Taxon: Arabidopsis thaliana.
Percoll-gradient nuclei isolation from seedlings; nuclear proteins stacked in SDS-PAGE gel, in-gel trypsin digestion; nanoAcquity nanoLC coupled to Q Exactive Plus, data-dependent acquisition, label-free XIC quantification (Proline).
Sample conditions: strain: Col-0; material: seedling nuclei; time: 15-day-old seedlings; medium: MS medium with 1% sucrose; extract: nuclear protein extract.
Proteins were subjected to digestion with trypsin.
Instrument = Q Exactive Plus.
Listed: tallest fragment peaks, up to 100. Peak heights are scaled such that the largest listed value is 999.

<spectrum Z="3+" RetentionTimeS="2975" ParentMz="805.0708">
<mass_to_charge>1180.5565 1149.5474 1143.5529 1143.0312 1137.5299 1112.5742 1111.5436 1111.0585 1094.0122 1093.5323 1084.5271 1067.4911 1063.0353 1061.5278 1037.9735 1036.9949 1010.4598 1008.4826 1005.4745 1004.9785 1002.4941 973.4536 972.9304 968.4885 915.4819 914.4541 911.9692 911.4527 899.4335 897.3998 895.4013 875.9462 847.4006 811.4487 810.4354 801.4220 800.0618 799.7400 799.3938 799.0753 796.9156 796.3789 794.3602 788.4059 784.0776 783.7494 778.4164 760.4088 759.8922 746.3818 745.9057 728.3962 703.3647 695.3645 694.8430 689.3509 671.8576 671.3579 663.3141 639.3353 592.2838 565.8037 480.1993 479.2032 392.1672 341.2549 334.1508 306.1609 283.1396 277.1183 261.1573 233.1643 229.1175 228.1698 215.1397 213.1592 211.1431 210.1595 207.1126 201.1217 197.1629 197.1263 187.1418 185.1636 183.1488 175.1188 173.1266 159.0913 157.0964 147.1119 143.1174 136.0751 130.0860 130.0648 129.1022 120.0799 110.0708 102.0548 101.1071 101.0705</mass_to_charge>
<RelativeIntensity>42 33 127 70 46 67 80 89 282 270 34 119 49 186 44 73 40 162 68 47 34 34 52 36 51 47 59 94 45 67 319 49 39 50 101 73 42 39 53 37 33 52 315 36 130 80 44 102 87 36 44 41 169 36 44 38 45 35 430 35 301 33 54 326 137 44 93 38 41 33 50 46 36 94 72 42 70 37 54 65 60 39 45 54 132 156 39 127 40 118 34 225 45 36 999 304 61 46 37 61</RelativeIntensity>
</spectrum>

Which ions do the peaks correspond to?
175.1188 -> y1; 392.1672 -> y3; 479.2032 -> y4; 592.2838 -> y5; 663.3141 -> y6; 794.3602 -> y7; 895.4013 -> y8; 1008.4826 -> y9; 1137.5299 -> y10; 899.4335 -> y15^2; 1036.9949 -> y17^2; 1093.5323 -> y18^2; 228.1698 -> b2; 341.2549 -> b3; 703.3647 -> b11^2; 759.8922 -> b12^2; 810.4354 -> b13^2; 875.9462 -> b14^2; 911.4527 -> b15^2; 1004.9785 -> y17-64^2; 1061.5278 -> y18-64^2; 1084.5271 -> y18-18^2; 210.1595 -> b2-18; 211.1431 -> b2-17; 1112.5742 -> b9-17; 694.8430 -> b11-17^2; 801.4220 -> b13-18^2; 1111.0585 -> b19-18^2; 1111.5436 -> b19-17^2; 101.1071 -> a1; 799.0753 -> p-18^3; 799.3938 -> p-17^3; 173.1266 -> LS-28 internal; 185.1636 -> VL-28 internal; 187.1418 -> LT-28 internal; 197.1263 -> LT-18 internal; 201.1217 -> LS internal; 213.1592 -> VL internal; 215.1397 -> LT internal; 277.1183 -> EF internal; 101.0705 -> immonium Q; 102.0548 -> immonium E; 120.0799 -> immonium F; 1005.4745 -> y17-64^2 M+1

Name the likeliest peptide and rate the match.
KVLQM(+15.99)LRDEFELTMALSGC(+57.02)R (very high, 99%)

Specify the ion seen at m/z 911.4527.
m/z 911.4527 is assigned as b15^2, that is, the first 15 residues (KVLQMLRDEFELTMA), charge 2+.

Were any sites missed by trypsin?
2 in total, after K1 and R7.

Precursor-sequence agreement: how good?
Compared with the calculated m/z (805.0727), the error amounts to -2.4 ppm.